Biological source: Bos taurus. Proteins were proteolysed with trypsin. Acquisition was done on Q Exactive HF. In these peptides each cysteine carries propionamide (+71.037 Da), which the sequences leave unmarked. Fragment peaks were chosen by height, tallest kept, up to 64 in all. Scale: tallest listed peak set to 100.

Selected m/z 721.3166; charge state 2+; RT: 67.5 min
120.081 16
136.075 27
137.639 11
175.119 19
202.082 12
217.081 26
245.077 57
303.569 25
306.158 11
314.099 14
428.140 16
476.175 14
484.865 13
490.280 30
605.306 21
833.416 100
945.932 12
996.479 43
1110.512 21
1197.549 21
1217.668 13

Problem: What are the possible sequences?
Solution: DESNYLDDALMR, 99%

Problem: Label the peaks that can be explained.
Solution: 175.119 is y1, 306.158 is y2, 490.280 is y4, 605.306 is y5, 833.416 is y7, 996.479 is y8, 1110.512 is y9, 1197.549 is y10, 245.077 is b2, 314.099 is b3-H2O, 428.140 is b4-H2O, 217.081 is a2, 202.082 is internal-SN, 136.075 is imm. Y

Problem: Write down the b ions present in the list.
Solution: b2.

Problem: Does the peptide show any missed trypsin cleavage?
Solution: No missed sites.